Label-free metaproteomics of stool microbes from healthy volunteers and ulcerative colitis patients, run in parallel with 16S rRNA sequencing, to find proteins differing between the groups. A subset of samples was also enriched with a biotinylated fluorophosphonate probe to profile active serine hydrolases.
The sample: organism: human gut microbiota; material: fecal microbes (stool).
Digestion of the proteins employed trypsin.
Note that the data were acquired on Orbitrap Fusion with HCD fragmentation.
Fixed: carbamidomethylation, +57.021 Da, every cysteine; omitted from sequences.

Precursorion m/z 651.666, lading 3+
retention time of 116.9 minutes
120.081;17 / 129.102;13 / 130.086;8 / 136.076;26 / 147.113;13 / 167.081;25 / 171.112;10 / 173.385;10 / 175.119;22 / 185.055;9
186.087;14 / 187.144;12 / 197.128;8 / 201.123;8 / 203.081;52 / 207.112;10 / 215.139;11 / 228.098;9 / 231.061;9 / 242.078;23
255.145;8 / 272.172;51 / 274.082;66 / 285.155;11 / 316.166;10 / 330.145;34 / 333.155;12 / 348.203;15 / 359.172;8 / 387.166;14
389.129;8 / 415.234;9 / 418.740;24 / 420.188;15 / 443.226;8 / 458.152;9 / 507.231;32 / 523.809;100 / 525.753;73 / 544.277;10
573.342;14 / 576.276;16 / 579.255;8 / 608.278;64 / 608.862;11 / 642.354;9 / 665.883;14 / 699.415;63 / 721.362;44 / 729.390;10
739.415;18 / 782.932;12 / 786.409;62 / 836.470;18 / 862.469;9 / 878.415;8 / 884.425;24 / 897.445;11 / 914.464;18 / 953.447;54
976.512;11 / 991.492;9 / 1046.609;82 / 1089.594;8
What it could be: {"DSGT[Formyl]SFNAVPLHPNTVLR": 0.65, "DS[Formyl]GTSFNAVPLHPNTVLR": 0.20, "something else": 0.15}
Positional isomers that this scan does not fully resolve.
Measured neutral mass: 1951.976 Da
What each peak is, taking the likeliest candidate: y(9)²⁺ at 523.809; y(9) at 1046.609; y(6) at 699.415; y(7)²⁺ at 418.740; b(3)-H2O at 242.078; y(1) at 175.119; y(7) at 836.470; y(13)²⁺ at 739.415; immonium F at 120.081; PLH internal at 348.203; SFNA internal at 420.188; y(12)²⁺ at 665.883; y(10)²⁺ at 573.342; FNA internal at 333.155; y(14)²⁺ at 782.932; y(11)²⁺ at 608.862; NAV internal at 285.155; b(2)-H2O at 185.055; b(5)-H2O at 458.152; b(4) at 389.129